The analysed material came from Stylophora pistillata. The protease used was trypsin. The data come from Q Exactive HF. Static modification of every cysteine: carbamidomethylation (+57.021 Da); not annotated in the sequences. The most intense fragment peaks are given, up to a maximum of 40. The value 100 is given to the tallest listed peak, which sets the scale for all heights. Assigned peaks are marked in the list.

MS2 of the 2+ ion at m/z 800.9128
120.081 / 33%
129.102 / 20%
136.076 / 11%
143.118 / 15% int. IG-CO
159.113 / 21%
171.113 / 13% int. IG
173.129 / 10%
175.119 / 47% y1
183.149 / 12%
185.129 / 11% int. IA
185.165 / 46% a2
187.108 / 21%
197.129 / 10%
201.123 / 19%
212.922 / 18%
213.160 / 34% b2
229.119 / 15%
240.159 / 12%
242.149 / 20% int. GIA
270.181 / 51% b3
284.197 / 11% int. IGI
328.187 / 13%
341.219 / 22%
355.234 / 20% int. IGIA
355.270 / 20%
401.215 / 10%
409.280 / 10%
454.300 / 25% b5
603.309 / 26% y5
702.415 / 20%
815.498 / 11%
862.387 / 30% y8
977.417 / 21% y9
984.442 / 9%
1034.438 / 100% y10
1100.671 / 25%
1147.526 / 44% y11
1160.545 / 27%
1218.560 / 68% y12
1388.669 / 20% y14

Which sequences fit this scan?
  VIGIALGDGSDGELER (0.99)

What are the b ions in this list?
b2, b3 and b5.